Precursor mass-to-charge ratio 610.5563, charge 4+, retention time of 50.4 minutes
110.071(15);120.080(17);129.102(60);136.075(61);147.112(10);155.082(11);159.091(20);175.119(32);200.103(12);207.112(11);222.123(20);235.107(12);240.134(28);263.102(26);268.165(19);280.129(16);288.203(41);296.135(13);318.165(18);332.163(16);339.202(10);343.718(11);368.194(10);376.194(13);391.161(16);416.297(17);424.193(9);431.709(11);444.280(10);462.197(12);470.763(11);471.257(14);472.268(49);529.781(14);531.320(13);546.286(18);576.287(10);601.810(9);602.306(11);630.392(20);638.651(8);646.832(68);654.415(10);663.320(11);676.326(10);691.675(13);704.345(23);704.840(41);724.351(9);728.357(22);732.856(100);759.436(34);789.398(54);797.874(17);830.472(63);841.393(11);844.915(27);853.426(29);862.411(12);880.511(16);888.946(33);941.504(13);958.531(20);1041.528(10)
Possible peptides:
1. (pyro)-QKQASHAQLGDAYDQEIRELR: secure
Modified residues: cyclisation to pyroglutamate on the N-terminus | Molecular formula: C103H163N33O36 | Calculated monoisotopic mass: 2438.1938 Da | Species: Homo sapiens | Neutral mass: 2438.196 Da
Fragment assignments: 110.071 imm(H); 136.075 imm(Y); 175.119 y1; 200.103 int QA; 207.112 int AY-28; 222.123 b2-18; 235.107 int AY; 240.134 b2; 288.203 y2; 296.135 int ASH; 332.163 b6^2; 343.718 y5^2; 368.194 b3; 424.193 int QASH; 431.709 b8^2; 472.268 y7^2; 529.781 y8^2; 602.306 y9-18^2; 638.651 y16^3; 646.832 y10^2; 663.320 b6; 704.345 y11^2; 732.856 y12^2; 789.398 y13^2; 844.915 y14-17^2; 853.426 y14^2; 862.411 b8; 888.946 y15^2; 1041.528 y8-17

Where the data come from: The sample originates from Homo sapiens. Recorded for this sample: clinical group: histologically normal; time: adult; material: frontal cortex; extract: basic reversed-phase peptide fractionation; method: basic reversed-phase fractionation, LTQ Orbitrap Elite; fraction: 10. Enzyme used for proteolysis: trypsin. The fragmentation method was HCD.